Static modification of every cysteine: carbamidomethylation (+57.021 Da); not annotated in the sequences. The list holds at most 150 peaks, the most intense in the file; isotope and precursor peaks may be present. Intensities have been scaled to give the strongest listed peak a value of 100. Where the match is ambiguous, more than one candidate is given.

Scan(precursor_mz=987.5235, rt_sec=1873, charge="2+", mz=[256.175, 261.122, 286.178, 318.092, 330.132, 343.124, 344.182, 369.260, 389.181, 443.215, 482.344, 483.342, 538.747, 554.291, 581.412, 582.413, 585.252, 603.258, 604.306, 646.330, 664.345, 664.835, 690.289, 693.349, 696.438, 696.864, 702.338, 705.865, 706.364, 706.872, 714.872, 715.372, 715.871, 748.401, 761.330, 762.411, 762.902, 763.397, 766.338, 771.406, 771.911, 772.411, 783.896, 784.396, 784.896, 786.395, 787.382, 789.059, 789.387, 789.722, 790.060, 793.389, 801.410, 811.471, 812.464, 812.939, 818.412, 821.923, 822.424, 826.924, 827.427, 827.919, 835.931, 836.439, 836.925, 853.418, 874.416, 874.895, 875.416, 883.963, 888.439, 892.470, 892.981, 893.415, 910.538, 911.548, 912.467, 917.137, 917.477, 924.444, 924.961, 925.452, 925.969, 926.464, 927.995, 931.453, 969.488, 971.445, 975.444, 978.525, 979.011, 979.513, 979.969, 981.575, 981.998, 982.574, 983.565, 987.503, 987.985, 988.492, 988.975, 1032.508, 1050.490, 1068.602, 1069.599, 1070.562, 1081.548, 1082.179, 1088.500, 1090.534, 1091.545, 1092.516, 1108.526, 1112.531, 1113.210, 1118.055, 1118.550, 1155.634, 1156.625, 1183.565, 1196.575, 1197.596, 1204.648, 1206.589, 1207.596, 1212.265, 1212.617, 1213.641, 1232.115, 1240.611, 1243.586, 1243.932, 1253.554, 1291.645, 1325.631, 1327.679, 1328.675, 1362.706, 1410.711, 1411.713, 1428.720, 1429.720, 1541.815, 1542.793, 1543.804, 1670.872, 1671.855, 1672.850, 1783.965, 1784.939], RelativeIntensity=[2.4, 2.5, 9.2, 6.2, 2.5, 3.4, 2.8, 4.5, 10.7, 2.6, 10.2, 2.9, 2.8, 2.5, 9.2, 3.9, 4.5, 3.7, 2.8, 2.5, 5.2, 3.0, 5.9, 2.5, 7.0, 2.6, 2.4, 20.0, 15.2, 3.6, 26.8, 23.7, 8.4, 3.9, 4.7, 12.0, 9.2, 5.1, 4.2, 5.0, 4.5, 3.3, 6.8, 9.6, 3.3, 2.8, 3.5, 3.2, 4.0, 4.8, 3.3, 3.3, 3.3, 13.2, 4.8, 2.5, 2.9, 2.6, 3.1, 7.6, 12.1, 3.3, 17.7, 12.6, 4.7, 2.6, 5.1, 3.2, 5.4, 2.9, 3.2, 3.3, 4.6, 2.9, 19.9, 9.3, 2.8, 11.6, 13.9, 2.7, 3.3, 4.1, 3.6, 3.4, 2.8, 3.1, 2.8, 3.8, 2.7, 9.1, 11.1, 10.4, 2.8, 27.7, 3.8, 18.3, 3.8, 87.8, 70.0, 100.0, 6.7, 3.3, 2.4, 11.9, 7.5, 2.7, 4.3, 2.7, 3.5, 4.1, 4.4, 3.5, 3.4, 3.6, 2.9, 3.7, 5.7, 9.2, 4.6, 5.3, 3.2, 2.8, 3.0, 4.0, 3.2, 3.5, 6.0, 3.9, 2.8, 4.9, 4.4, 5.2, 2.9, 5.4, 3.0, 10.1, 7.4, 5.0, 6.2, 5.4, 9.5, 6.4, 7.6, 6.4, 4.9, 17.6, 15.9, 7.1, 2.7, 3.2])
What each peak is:
| m/z | ion |
|---|---|
| 256.175 | b2 +RV |
| 369.260 | b3 +L |
| 482.344 | b4 +I |
| 581.412 | b5 +V |
| 696.438 | b6 +D |
| 811.471 | b7 +D |
| 910.538 | b8 +V |
| 981.575 | b9 +A |
| 1068.602 | b10 +S |
| 1155.634 | b11 +S |
| 1327.679 | b13 +GD |
| 664.345 | b13^2 |
| 1428.720 | b14 +T |
| 714.872 | b14^2 |
| 1541.815 | b15 +L |
| 771.406 | b15^2 |
| 1670.872 | b16 +E |
| 835.931 | b16^2 |
| 892.470 | b17^2 +L |
| 927.995 | b18^2 +A |
| 286.178 | y3-H2O |
| 1410.711 | b14-H2O |
| 705.865 | b14-H2O^2 |
| 762.411 | b15-H2O^2 |
| 762.902 | b15-NH3^2 |
| 826.924 | b16-H2O^2 |
| 827.427 | b16-NH3^2 |
| 883.963 | b17-NH3^2 |
| 978.525 | parent-H2O^2 |
| 979.011 | parent-NH3^2 |
| 344.182 | internal TLE |
| 443.215 | internal IVDD |
| 582.413 | b5+i |
| 706.364 | b14-H2O^2+i |
| 706.872 | b14-H2O^2+2i |
| 715.372 | b14^2+i |
| 715.871 | b14^2+2i |
| 763.397 | b15-NH3^2+i |
| 771.911 | b15^2+i |
| 772.411 | b15^2+2i |
| 836.439 | b16^2+i |
| 911.548 | b8+i |
| 979.513 | parent-NH3^2+i |
| 982.574 | b9+i |
| 1069.599 | b10+i |
| 1328.675 | b13+i |
| 1411.713 | b14-H2O+i |
| 1429.720 | b14+i |
Rank 1: RVLIVDDVASSGDTLELAT (confident)
Molecular formula: C84H144N22O32
Calculated mass: 1973.0317 Da
Matched intensity: 41%
Cleavages seen: 16 of 18
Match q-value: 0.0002
Source protein: Phosphoribosyl transferase domain protein (MXAN_1075, Q1DDD8)
Position in protein: 169-187
Termini: one end was not made by the enzyme
Order not shown by the fragments: R1-V2, G12-D13

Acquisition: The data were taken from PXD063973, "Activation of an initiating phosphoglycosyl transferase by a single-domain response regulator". The biological source of the sample is Myxococcus xanthus DK 1622. The study asks how the phosphorylated single-domain response regulator EpsW activates exopolysaccharide biosynthesis in Myxococcus xanthus. It compares whole-cell proteomes of an epsW deletion mutant and wild type, and uses MiniTurbo proximity labelling (mTurbo-EpsW versus an sfGFP-mTurbo control) in wild type, difE and difD difG mutant backgrounds to find EpsW interaction partners. Conditions of this sample: strain: DK1622 background; material: cells. Protein cleavage by trypsin. MS/MS on Orbitrap Exploris 480, fragmentation by HCD.